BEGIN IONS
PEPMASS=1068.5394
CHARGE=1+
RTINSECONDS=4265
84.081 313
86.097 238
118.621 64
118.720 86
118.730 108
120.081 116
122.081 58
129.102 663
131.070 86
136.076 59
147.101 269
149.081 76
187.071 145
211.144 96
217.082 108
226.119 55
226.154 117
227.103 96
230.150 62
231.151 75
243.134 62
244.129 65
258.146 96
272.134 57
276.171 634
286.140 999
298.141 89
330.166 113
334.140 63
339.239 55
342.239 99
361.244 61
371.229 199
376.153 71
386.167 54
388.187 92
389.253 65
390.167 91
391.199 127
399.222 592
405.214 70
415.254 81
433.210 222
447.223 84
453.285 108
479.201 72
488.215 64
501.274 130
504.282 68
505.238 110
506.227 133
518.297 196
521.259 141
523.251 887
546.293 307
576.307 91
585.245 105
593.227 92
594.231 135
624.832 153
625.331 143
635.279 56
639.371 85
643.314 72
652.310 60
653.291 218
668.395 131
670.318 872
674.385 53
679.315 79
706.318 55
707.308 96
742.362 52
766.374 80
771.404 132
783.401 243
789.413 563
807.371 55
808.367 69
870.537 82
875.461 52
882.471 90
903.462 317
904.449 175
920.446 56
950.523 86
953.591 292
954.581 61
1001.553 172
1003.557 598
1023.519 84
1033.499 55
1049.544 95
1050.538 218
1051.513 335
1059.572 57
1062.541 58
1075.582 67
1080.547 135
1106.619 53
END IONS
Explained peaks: 84.081: imm. K-17 | 86.097: imm. L/I | 120.081: imm. F | 187.071: b2 | 244.129: internal-KD | 258.146: a3 | 276.171: internal-FK | 286.140: b3 | 371.229: a4 | 389.253: internal-IFK | 391.199: internal-FKD | 399.222: b4 | 504.282: internal-IFKD | 505.238: y4-18 | 506.227: y4-17 | 518.297: a5 | 523.251: y4 | 546.293: b5 | 652.310: y5-18 | 653.291: y5-17 | 670.318: y5 | 674.385: b6 | 766.374: y6-17 | 771.404: b7-18 | 783.401: y6 | 789.413: b7 | 875.461: a8 | 882.471: y7 | 903.462: b8 | 1051.513: precursor-17
Top candidate: GEVIFKDNF 0.99
Molecular formula: C50H73N11O15
Precursor error: +3.1 ppm
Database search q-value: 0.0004
Neutral mass: 1067.532 Da

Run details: The sample comes from Homo sapiens. Sample conditions: strain: HMy2.C1R transfected with HLA-B*40:02; material: B lymphoblastoid cells; extract: HLA class I-bound peptides (W6/32 immunoaffinity, acid elution). These peptides were analyzed without prior protease digestion. The measurements used Q Exactive as the mass spectrometer and HCD for fragmentation.